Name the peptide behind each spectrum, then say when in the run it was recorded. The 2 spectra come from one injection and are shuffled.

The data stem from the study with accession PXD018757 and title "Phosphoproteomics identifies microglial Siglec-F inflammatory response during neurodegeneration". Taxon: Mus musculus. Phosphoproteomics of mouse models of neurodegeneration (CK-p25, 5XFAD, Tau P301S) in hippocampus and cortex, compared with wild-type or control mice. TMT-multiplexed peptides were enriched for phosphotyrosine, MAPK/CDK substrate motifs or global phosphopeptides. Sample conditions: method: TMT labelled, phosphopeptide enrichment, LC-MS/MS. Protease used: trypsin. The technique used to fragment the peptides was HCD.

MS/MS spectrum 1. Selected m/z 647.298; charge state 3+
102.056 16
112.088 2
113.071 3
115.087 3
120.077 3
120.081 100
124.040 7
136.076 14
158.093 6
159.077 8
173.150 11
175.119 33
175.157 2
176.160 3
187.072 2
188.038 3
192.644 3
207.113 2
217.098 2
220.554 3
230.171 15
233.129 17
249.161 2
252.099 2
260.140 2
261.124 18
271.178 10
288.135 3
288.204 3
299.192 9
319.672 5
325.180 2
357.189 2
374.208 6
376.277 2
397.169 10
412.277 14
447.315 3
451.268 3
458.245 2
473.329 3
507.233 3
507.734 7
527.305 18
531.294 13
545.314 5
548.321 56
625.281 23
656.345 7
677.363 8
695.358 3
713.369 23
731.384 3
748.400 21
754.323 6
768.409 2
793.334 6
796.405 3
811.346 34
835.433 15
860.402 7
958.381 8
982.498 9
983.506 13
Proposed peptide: [TMT6plex]-S[Phospho]IDEGM[Oxidation]FSAEPYLR (confidence 0.99)
Annotated peaks:
* 120.081 = immonium F
* 548.321 = y4
* 811.346 = b5
* 175.119 = y1
* 713.369 = b5-H3PO4
* 625.281 = b3
* 748.400 = y6
* 527.305 = b3-H3PO4
* 261.124 = int. PY
* 233.129 = int. PY-CO
* 102.056 = immonium E
* 230.171 = whole tag
* 835.433 = y7
* 412.277 = b2-H3PO4
* 136.076 = immonium Y
* 531.294 = y4-NH3
* 397.169 = b1
* 271.178 = y2-NH3
* 982.498 = y8
* 958.381 = b6
* 677.363 = y5
* 159.077 = int. SA
* 656.345 = b4-H3PO4
* 860.402 = b6-H3PO4
* 158.093 = y1-NH3
* 754.323 = b4
* 374.208 = int. PYL
* 793.334 = b5-H2O
* 451.268 = y3
* 288.204 = y2
* 112.088 = immonium R-NH3
* 187.072 = int. EG
RT (min): 105.4

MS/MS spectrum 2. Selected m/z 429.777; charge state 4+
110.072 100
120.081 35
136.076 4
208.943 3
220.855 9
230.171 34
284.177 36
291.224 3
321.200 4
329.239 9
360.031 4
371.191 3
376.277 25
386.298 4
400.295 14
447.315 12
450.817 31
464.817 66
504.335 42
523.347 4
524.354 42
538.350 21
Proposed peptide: [TMT6plex]-VLK[TMT6plex]EFHGAK[TMT6plex] (confidence 0.99)
Annotated peaks:
* 110.072 = immonium H
* 464.817 = b4²⁺
* 504.335 = y3
* 120.081 = immonium F
* 230.171 = whole tag
* 376.277 = y1
* 538.350 = b5²⁺
* 400.295 = b3²⁺
* 447.315 = y2
* 329.239 = b1
* 321.200 = y4²⁺
RT (min): 69.4